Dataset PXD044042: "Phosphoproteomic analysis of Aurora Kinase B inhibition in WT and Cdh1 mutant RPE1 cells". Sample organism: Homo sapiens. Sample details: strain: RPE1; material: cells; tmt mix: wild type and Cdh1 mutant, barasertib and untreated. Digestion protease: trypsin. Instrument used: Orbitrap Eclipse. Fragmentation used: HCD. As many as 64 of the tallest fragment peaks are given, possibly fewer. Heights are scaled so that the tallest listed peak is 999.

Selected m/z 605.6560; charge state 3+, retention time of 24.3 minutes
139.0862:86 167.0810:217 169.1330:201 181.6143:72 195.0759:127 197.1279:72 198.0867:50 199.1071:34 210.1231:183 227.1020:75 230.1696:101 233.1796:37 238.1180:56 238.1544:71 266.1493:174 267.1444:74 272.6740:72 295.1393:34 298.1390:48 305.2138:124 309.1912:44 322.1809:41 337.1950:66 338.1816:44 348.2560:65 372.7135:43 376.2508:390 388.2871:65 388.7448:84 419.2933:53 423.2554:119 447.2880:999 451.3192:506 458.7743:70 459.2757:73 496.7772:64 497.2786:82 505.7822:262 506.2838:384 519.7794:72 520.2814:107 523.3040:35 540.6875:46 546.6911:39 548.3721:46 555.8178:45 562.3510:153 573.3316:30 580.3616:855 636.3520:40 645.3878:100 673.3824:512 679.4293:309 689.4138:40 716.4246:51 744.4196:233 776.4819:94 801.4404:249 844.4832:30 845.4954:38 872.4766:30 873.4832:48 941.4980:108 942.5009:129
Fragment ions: y1 at 451.3192; y2 at 580.3616; y3 at 679.4293; y4 at 776.4819; y4^2+ at 388.7448; b1 at 376.2508; b2 at 447.2880; b4 at 673.3824; b5 at 744.4196; b6 at 801.4404; b7 at 872.4766; y2-18 at 562.3510; y5-98 at 845.4954; y5-98^2+ at 423.2554; y6-98^2+ at 458.7743; b8-98 at 941.4980; a1 at 348.2560; a2 at 419.2933; a4 at 645.3878; a5 at 716.4246; a7 at 844.4832; int. PV-28 at 169.1330; int. PV at 197.1279; int. PE-28 at 199.1071; int. PE at 227.1020; int. APE at 298.1390; cleaved tag at 305.2138; y6-98^2+ iso1 at 459.2757; b8-98 iso1 at 942.5009
Match: [TMTpro]-AAPEAGAS[Phospho]PVEK[TMTpro] (confident)
Formula: C64[13C]14H130N15[15N]4O27P
Mass error: -0.6 ppm
Matched intensity: 66%
Backbone bonds with an ion: 10 of 11
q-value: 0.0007
Source protein: Myristoylated alanine-rich C-kinase substrate (MARCKS, P29966)
Protein positions: 94-105
Termini: one end was not made by the enzyme